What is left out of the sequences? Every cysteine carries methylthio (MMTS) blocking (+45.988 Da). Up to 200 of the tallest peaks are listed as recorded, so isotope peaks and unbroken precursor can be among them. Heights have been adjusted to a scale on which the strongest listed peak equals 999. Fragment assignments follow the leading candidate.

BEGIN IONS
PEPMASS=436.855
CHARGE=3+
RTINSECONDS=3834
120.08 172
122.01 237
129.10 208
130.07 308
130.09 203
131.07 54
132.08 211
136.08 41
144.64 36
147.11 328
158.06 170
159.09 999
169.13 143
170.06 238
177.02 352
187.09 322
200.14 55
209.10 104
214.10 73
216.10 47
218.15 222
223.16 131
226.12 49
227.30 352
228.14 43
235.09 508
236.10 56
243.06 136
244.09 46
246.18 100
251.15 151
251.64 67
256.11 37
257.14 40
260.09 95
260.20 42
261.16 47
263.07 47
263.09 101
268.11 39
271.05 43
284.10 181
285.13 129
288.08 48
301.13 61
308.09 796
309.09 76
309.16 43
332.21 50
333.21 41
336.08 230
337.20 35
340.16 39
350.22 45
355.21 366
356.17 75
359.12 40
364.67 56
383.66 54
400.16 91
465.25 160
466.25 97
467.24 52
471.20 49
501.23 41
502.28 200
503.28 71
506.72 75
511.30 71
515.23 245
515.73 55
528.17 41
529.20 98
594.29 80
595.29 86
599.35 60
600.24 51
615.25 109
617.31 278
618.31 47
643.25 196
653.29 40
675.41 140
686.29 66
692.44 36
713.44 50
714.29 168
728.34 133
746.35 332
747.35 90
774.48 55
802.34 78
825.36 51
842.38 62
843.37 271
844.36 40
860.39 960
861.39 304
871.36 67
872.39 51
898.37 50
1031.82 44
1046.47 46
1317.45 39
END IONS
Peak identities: 147.11 [y(1)], 218.15 [y(2)], 355.21 [y(3)], 502.28 [y(4)], 251.64 [y(4)++], 617.31 [y(5)], 309.16 [y(5)++], 746.35 [y(6)], 860.39 [y(7)], 1046.47 [y(8)], 263.09 [b(2)], 129.10 [y(1)-H2O], 130.09 [y(1)-NH3], 200.14 [y(2)-H2O], 337.20 [y(3)-H2O], 728.34 [y(6)-H2O], 364.67 [y(6)-H2O++], 842.38 [y(7)-H2O], 843.37 [y(7)-NH3], 515.23 [y(8)-NH3++], 235.09 [a(2)], 209.10 [int(HA)], 216.10 [int(NE-CO)], 244.09 [int(NE)], 257.14 [int(FH-CO)], 285.13 [int(FH)], 301.13 [int(WN)], 308.09 [int(CW-CO)], 336.08 [int(CW)], 356.17 [int(FHA)], 359.12 [int(NED)], 400.16 [int(DFH)], 471.20 [int(DFHA)], 529.20 [int(EDFH)], 120.08 [Imm-F], 159.09 [Imm-W], 236.10 [a(2) M+1], 309.09 [int(CW-CO) M+1], 503.28 [y(4) M+1], 515.73 [y(8)-NH3++ M+1], 618.31 [y(5) M+1], 747.35 [y(6) M+1], 844.36 [y(7)-NH3 M+1], 861.39 [y(7) M+1]
First choice: ICWNEDFHAK
Confidence in the match: 0.99
Modified residues: only the fixed ones
Formula: C58H81N15O16S2
Theoretical neutral mass: 1307.5427 Da
Matched intensity: 58%
Bonds covered: 8 of 9
Neutral mass: 1307.543 Da
Stretches of unproven order: I1-C2

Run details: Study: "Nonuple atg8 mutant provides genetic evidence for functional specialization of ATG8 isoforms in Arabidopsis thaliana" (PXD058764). Derived from Arabidopsis thaliana. Sample details: strain: Col-0; material: seedlings, 7-day-old; extract: streptavidin pull-down of biotinylated proteins, on-bead trypsin digest. The digestion used trypsin. MS2 spectra: HCD, acquired on Orbitrap Exploris 480.